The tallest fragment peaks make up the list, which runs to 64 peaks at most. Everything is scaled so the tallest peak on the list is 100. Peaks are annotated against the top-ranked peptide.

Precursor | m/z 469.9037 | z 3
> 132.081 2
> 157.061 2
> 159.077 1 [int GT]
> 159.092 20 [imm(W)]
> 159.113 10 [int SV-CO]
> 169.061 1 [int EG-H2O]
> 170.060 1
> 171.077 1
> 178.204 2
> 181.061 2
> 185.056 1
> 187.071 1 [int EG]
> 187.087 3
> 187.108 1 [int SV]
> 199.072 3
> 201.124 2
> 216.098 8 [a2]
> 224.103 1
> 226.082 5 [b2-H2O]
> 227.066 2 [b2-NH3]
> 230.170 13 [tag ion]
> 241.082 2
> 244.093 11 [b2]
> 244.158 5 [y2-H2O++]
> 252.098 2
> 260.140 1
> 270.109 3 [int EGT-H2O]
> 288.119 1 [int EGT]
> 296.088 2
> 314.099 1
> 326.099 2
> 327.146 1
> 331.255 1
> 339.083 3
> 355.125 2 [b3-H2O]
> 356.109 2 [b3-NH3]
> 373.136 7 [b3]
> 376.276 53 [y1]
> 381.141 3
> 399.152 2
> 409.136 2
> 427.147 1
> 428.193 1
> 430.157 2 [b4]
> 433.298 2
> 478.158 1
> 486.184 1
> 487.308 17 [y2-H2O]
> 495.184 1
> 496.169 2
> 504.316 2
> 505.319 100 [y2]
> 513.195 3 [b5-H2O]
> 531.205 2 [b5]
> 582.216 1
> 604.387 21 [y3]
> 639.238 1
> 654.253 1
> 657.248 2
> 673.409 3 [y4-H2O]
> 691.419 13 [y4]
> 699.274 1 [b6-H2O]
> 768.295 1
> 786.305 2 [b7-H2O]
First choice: NEEGTWSVEK(tmt)
Estimated probability: 99%
Mods: a TMT 6/10/11-plex tag on K10 | Calculated mass: 1406.6881 Da | Precursor error: +0.9 ppm | Explained intensity: 84% | Bond coverage: 8 of 9 | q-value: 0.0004 | Order taken from the database: N1-E2

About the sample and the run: Derived from Mus musculus. The sample: run type: fraction series; material: liver; genotype: Hlcs floxed; time: 24 h fasted; tmt mix: eGFP-injected control and iCre-injected Hlcs liver knockout; fraction: 7. Digestion was done with trypsin. Note that the data were acquired on Orbitrap Fusion Lumos with HCD fragmentation.